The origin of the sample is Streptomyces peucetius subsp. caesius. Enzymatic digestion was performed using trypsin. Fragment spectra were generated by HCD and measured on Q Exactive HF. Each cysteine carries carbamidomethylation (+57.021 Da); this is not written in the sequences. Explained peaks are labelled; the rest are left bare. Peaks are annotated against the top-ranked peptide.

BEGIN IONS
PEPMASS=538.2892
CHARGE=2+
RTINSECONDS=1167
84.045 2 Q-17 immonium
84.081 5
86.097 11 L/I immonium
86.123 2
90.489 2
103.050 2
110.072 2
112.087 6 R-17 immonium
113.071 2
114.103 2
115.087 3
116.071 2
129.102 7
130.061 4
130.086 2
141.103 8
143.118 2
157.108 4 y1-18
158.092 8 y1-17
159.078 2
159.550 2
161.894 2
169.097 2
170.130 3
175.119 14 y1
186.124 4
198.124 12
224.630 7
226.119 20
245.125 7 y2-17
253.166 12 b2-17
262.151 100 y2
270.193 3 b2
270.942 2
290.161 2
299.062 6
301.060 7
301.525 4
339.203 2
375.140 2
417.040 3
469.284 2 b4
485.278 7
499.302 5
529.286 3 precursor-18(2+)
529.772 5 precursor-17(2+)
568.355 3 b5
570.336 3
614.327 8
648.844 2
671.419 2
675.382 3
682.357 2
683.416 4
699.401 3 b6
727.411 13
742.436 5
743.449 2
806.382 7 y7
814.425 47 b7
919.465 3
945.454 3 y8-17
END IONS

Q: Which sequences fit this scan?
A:
1. IRQAVMDSR (high)